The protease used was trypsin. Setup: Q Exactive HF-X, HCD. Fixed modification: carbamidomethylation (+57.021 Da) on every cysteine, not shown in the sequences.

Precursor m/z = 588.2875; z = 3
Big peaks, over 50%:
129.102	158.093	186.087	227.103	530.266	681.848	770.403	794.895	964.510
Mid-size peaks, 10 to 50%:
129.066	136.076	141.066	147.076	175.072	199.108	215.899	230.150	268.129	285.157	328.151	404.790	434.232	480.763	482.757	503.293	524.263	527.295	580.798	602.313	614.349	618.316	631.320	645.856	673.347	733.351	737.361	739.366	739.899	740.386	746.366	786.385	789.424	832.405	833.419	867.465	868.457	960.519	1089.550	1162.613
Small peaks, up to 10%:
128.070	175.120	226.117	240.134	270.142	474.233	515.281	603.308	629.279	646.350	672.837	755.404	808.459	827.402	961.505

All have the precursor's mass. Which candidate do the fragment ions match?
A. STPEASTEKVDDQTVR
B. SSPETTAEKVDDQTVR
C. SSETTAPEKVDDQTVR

It is B, SSPETTAEKVDDQTVR. Count of matched b and y ions: 9 for A, 14 for B and 10 for C.

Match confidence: very high
Ions assigned:
| m/z | ion |
|---|---|
| 147.08 | a2 |
| 158.09 | y1-NH3 |
| 175.07 | b2 |
| 175.12 | y1 |
| 328.15 | internal-PET |
| 480.76 | y8(2+) |
| 503.29 | y4 |
| 530.27 | y14(3+) |
| 580.80 | y10(2+) |
| 618.32 | y5 |
| 629.28 | internal-PETTAE |
| 631.32 | y11(2+) |
| 672.84 | y12-H2O(2+) |
| 673.35 | y12-NH3(2+) |
| 681.85 | y12(2+) |
| 733.35 | y6 |
| 737.36 | y13-H2O(2+) |
| 746.37 | y13(2+) |
| 786.39 | y14-NH3(2+) |
| 794.90 | y14(2+) |
| 832.41 | y7 |
| 960.52 | y8 |
| 1089.55 | y9 |